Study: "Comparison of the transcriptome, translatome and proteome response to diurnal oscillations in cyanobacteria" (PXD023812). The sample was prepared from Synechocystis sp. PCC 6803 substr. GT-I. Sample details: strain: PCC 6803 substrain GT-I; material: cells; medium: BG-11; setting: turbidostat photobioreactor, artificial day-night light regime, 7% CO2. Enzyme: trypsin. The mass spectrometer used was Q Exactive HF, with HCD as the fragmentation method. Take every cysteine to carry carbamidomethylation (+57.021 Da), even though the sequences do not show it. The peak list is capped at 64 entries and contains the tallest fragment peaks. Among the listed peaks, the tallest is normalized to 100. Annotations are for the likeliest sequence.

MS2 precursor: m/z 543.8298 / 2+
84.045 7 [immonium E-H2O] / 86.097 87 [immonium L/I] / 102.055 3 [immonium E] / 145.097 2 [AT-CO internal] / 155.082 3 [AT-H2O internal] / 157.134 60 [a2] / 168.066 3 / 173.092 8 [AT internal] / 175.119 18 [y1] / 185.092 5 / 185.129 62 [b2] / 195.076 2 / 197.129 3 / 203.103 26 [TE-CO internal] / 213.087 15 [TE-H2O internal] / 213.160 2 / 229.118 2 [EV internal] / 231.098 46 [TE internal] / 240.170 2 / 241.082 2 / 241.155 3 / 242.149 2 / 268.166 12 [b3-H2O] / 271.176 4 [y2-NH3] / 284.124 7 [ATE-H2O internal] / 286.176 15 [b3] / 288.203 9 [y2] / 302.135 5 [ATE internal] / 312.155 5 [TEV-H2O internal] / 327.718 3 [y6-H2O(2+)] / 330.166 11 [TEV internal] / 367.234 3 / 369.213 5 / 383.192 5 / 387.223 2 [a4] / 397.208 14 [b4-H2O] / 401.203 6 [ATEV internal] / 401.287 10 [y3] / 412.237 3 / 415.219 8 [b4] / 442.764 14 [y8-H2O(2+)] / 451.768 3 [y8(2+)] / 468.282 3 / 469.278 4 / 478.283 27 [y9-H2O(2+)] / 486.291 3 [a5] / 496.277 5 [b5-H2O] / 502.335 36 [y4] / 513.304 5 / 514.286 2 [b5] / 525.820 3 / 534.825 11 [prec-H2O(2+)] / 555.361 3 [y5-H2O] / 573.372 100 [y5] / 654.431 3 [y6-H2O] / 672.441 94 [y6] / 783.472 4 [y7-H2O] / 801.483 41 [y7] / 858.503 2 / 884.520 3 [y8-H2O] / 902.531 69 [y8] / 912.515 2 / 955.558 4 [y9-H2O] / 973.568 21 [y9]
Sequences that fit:
  LATEVATILR [0.99]
PTMs: none; Elemental formula: C48H87N13O15; Bonds covered: 9 of 9; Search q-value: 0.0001; Organism: Synechocystis sp.; Order not fixed by the main ion series: none